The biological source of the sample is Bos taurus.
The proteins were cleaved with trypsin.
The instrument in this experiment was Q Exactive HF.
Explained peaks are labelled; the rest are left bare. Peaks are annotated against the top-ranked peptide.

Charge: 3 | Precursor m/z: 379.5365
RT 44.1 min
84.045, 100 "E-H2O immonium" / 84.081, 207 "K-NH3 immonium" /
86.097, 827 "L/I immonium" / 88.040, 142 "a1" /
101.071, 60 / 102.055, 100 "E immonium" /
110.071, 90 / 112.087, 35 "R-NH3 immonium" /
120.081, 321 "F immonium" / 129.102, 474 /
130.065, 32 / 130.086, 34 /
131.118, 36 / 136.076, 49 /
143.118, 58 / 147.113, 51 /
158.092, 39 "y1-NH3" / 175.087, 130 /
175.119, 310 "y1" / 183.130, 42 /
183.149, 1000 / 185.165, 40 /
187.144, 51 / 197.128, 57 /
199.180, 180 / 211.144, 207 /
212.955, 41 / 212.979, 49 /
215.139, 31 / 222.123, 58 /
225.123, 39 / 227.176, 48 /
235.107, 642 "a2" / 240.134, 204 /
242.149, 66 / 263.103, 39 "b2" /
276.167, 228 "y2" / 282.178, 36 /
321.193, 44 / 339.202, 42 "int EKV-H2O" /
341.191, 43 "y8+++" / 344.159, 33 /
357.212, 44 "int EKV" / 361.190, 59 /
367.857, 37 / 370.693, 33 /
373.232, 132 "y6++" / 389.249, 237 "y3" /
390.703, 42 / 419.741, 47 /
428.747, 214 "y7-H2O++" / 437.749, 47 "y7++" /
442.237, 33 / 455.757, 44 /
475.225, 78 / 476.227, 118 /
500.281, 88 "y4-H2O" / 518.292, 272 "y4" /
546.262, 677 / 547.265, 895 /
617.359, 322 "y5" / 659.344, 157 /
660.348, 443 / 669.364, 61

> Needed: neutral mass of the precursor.
That works out to 1135.588 Da: (m/z − 1.00728) × 3.

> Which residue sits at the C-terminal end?
It is arginine (R).

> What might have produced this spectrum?
DFEKVELTR - 99%